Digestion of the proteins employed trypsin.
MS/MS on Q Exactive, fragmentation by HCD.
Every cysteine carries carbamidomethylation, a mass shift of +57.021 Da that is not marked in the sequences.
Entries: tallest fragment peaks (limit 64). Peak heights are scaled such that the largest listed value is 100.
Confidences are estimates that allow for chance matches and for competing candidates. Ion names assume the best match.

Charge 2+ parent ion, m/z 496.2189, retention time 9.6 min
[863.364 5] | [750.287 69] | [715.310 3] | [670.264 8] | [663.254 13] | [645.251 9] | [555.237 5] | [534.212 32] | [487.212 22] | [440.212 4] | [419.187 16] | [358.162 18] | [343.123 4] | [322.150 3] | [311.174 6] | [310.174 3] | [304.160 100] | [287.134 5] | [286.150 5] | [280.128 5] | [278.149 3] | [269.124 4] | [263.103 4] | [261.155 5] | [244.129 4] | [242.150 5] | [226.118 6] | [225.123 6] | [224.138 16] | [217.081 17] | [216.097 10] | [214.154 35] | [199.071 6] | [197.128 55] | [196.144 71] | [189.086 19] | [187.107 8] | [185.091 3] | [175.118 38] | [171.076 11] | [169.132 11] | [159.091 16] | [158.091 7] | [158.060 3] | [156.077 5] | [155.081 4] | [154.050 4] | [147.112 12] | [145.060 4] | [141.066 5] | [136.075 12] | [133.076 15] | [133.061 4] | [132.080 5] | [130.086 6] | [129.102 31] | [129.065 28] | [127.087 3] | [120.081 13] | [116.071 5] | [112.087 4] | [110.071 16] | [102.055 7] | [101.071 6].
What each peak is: 175.118: y1; 304.160: y2; 419.187: y3; 534.212: y4; 663.254: y5; 750.287: y6; 863.364: y7; 242.150: b2; 158.091: y1-NH3; 286.150: y2-H2O; 287.134: y2-NH3; 645.251: y5-H2O; 224.138: b2-H2O; 225.123: b2-NH3; 311.174: b3-H2O; 440.212: b4-H2O; 555.237: b5-H2O; 670.264: b6-H2O; 101.071: a1; 214.154: a2; 487.212: precursor-H2O^2+; 189.086: internal SE-CO; 199.071: internal SE-H2O; 217.081: internal SE; 102.055: Imm-E; 112.087: Imm-R-NH3
Peptide candidates:
1. QISEDDER [0.99]
Modifications: none | Calculated mass: 990.4254 Da | Precursor neutral mass: 990.423 Da | Residues the ladder does not order: none